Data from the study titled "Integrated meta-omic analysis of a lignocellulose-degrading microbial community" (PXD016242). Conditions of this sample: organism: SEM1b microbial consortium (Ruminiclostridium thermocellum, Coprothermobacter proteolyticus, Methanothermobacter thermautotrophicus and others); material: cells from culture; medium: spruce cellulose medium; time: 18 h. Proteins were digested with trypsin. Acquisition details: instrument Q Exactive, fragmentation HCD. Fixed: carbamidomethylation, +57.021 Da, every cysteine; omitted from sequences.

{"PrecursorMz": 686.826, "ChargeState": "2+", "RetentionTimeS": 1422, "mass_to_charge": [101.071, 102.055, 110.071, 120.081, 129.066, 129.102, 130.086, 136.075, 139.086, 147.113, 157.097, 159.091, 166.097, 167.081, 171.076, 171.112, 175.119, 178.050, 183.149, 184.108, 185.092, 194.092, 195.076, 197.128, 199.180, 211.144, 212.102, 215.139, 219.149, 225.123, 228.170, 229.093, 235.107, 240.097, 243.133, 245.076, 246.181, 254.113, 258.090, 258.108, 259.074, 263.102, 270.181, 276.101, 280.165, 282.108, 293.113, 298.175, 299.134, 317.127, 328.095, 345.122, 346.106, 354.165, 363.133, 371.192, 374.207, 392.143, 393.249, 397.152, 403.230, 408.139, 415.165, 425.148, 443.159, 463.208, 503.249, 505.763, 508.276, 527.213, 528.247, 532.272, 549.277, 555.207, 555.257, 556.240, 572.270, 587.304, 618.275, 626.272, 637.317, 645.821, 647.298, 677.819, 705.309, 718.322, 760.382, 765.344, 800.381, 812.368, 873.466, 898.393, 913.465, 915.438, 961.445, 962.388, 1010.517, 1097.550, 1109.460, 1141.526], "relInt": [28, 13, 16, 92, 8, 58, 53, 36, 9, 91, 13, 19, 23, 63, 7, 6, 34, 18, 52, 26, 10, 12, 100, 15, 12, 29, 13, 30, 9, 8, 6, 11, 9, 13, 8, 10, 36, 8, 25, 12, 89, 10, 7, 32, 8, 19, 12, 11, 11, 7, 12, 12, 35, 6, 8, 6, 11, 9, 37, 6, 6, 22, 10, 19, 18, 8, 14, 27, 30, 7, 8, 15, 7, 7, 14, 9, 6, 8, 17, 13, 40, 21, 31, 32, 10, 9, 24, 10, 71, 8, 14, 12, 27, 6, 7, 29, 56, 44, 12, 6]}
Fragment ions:
147.113  y1 +K
246.181  y2 +V
393.249  y3 +F
508.276  y4 +D
637.317  y5 +E
800.381  y6 +Y
913.465  y7 +L
1010.517  y8 +P
505.763  y8++
1097.550  y9 +S
549.277  y9++
276.101  b2 +QM(ox)
363.133  b3 +S
129.102  y1-H2O
130.086  y1-NH3
228.170  y2-H2O
212.102  b2-CH4SO
258.090  b2-H2O
259.074  b2-NH3
299.134  b3-CH4SO
345.122  b3-H2O
346.106  b3-NH3
443.159  b4-NH3
555.257  b5-H2O
556.240  b5-NH3
718.322  b6-H2O
962.388  b8-H2O
1109.460  b9-H2O
101.071  a1
677.819  p-H2O++
157.097  int SP-CO
167.081  int SP-H2O
183.149  int PL-CO
185.092  int SP
211.144  int PL
235.107  int DF-CO
245.076  int ED
263.102  int DF
280.165  int SPL-H2O
293.113  int YE
298.175  int SPL
374.207  int PLY
392.143  int EDF
408.139  int YED
503.249  int PLYE
555.207  int YEDF
618.275  int PLYED
765.344  int PLYEDF
102.055  immonium E
120.081  immonium F
136.075  immonium Y
Interpretation: QM(ox)SPLYEDFVK, probability 99%
Elemental formula: C62H93N13O20S
Calculated monoisotopic mass: 1371.6381 Da
Share of listed intensity explained: 67%
Backbone bonds with an ion: 9 of 10
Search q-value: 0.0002
Protein: Cysteine desulfurase IscS (iscS1, L7VQR6)
Protein's organism: Thermoclostridium stercorarium
Neutral mass: 1371.637 Da
Residues whose order the peaks leave open: Q1-M2